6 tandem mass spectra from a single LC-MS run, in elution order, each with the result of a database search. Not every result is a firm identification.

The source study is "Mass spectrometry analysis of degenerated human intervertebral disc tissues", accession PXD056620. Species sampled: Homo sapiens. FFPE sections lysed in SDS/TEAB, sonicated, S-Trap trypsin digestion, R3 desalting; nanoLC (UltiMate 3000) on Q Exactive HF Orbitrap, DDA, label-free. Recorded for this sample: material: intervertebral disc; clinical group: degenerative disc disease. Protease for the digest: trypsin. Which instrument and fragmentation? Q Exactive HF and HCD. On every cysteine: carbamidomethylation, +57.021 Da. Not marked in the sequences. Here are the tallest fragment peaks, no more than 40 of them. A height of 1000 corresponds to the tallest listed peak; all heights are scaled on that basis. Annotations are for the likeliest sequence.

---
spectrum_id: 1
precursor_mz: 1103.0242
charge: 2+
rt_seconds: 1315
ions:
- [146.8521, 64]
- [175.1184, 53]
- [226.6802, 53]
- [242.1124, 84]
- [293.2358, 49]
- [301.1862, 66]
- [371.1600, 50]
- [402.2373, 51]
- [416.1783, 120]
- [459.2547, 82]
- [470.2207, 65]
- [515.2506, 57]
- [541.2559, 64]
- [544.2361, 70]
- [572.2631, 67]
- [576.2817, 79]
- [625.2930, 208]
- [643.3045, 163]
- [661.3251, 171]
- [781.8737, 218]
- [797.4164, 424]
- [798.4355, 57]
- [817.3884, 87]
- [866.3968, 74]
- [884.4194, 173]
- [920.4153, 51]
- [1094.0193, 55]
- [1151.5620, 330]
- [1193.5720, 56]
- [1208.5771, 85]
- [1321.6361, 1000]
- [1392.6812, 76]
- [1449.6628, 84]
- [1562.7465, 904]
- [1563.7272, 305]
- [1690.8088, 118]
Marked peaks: 1321.6361 is y15, 1562.7465 is y18, 797.4164 is y9, 1151.5620 is y13, 781.8737 is y18^2, 625.2930 is b8-18, 884.4194 is b11, 661.3251 is y15^2, 643.3045 is b8, 416.1783 is b5, 1690.8088 is y20, 817.3884 is y19^2, 1208.5771 is y14, 242.1124 is int(GAP(+15.99)), 459.2547 is y5, 576.2817 is y13^2, 1392.6812 is y16, 866.3968 is b11-18, 572.2631 is b7, 515.2506 is b6, 1094.0193 is parent-18^2, 402.2373 is y4
Top candidate: GETGAVGAP(+15.99)GAP(+15.99)GPP(+15.99)GSP(+15.99)GPAGPTGK
Estimated probability: 0.35
Next best: nothing close

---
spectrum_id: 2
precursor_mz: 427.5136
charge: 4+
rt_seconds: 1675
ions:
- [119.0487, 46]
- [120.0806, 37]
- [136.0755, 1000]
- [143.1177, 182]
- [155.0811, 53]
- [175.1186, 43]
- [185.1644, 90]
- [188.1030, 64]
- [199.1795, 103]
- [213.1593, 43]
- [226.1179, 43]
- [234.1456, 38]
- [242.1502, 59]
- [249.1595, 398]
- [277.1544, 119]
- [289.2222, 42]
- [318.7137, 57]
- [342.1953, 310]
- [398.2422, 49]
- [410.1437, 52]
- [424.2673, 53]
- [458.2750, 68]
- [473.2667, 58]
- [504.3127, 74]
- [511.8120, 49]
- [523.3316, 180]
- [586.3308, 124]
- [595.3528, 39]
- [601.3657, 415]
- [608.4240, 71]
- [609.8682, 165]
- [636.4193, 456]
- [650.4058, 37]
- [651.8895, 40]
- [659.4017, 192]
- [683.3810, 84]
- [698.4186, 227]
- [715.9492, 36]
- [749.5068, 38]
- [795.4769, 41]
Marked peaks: 136.0755 is immonium Y, 601.3657 is y5, 249.1595 is a2, 698.4186 is y6, 659.4017 is y12^2, 609.8682 is y11^2, 277.1544 is b2, 185.1644 is int(IV-28), 504.3127 is y4, 424.2673 is int(VRPA), 398.2422 is y7^2, 213.1593 is int(IV), 289.2222 is y2, 795.4769 is y7, 715.9492 is y13^2
Top candidate: YLIVVRPAPPPSQK(+14.02)K
Estimated probability: 0.55
Next best: YLIVVRPAPPPSQKK(+14.02), 0.35
Protein's organism: Homo sapiens

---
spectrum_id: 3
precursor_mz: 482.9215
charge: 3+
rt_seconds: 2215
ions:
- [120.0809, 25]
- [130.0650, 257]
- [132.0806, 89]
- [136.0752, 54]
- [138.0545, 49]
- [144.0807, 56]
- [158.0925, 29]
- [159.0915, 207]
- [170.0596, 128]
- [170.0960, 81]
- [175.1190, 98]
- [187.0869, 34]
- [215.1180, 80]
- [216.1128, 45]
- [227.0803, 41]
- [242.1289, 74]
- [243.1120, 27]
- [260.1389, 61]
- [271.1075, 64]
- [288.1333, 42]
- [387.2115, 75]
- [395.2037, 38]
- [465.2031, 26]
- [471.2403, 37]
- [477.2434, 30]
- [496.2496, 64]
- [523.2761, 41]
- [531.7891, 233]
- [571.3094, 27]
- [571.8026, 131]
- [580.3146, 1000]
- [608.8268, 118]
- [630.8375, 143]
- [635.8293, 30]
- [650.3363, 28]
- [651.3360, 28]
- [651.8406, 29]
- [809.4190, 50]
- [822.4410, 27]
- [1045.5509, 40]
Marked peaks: 580.3146 is y10^2, 531.7891 is y9^2, 159.0915 is immonium W, 630.8375 is y11^2, 571.8026 is y10-17^2, 175.1190 is y1, 387.2115 is y10^3, 496.2496 is y4, 260.1389 is a2, 136.0752 is immonium Y, 809.4190 is y7, 288.1333 is b2, 523.2761 is y9-17^2, 1045.5509 is y9-17, 395.2037 is y3, 477.2434 is parent-17^3, 158.0925 is y1-17, 571.3094 is y10-18^2
Top candidate: WTPPRAQ(+0.98)ITGYR
Estimated probability: 0.95
Next best: nothing close
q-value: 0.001; Protein's organism: Homo sapiens

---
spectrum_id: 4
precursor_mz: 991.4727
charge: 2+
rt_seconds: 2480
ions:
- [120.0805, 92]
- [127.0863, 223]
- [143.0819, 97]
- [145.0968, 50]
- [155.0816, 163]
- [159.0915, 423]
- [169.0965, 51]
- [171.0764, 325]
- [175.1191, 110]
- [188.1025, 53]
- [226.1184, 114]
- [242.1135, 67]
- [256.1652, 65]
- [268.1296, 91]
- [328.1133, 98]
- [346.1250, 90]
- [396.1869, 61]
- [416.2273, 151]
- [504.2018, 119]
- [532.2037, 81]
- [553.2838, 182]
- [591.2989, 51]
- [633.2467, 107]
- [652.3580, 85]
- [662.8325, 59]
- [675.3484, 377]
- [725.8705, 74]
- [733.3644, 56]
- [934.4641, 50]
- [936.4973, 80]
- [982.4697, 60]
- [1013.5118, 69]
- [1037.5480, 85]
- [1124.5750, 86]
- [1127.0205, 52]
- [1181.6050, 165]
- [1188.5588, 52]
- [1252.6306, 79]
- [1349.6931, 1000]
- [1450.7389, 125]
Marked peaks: 1349.6931 is y14, 159.0915 is immonium W, 675.3484 is y14^2, 553.2838 is y5, 1181.6050 is y12, 416.2273 is y4, 1450.7389 is y15, 226.1184 is int(PAG), 175.1191 is y1, 633.2467 is b5, 328.1133 is b3-18, 346.1250 is b3, 1124.5750 is y11, 652.3580 is y6, 1037.5480 is y10, 532.2037 is b4, 936.4973 is y9, 1252.6306 is y13, 725.8705 is y15^2, 242.1135 is int(GSP), 982.4697 is parent-18^2, 169.0965 is int(PA), 591.2989 is y12^2
Top candidate: (+27.99)-TTDWTPAGSTGQVVHGSPR
Estimated probability: 0.85
Next best: nothing close
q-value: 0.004; Protein's organism: Homo sapiens

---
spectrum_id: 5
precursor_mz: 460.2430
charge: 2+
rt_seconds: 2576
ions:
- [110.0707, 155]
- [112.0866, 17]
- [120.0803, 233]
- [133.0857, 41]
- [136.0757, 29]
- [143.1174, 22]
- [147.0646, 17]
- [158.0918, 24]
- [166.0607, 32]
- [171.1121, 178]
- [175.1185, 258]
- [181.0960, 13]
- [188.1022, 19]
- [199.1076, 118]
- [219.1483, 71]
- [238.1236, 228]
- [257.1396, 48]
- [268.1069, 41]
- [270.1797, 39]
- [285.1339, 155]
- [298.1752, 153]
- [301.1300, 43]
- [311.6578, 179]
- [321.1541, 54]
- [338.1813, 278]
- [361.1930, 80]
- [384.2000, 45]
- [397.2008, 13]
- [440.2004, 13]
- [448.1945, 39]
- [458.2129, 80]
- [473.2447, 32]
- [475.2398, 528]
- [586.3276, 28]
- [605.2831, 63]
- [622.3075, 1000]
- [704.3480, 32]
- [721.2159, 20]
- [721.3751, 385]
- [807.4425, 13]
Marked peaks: 622.3075 is y4, 475.2398 is y3, 721.3751 is y5, 338.1813 is y2, 175.1185 is y1, 120.0803 is immonium F, 311.6578 is y4^2, 171.1121 is a2, 285.1339 is int(FH), 110.0707 is immonium H, 298.1752 is b3, 199.1076 is b2, 458.2129 is y3-17, 361.1930 is y5^2, 605.2831 is y4-17, 321.1541 is y2-17, 257.1396 is int(FH-28), 384.2000 is int(VFH), 301.1300 is int(HY), 270.1797 is a3, 448.1945 is int(FHY), 704.3480 is y5-17, 136.0757 is immonium Y, 158.0918 is y1-17, 112.0866 is immonium R-17, 181.0960 is b2-18
Top candidate: (+27.99)-GIVFHYR
Estimated probability: 0.90
Next best: nothing close
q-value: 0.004; Protein's organism: Homo sapiens

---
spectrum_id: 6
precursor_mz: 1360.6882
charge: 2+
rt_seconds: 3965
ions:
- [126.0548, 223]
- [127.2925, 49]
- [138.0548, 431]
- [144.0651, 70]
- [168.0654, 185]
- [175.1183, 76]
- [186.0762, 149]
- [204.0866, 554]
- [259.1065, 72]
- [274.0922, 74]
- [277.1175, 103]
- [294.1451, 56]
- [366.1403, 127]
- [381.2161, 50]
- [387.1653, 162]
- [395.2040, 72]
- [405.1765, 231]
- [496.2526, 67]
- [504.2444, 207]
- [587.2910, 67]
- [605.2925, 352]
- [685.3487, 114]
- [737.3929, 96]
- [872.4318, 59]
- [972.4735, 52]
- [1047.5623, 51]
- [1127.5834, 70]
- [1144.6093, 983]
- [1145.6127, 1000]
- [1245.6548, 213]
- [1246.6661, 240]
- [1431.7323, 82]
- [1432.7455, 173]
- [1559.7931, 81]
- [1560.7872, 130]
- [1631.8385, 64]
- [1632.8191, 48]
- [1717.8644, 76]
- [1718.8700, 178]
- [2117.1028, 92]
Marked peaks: 1145.6127 is y10 iso1, 1144.6093 is y10, 605.2925 is b5, 1246.6661 is y11 iso1, 405.1765 is b3, 1245.6548 is y11, 504.2444 is b4, 387.1653 is b3-18, 1560.7872 is y13 iso1, 277.1175 is b2, 737.3929 is y6, 1431.7323 is y12, 1559.7931 is y13, 1717.8644 is y15, 175.1183 is y1, 395.2040 is y3, 259.1065 is b2-18, 1127.5834 is y10-17, 496.2526 is y4, 1047.5623 is y9
Top candidate: (+27.99)-FTQVTPTSLSAQWTPPNVQLTGYR
Estimated probability: 0.90
Next best: nothing close
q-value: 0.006; Protein's organism: Homo sapiens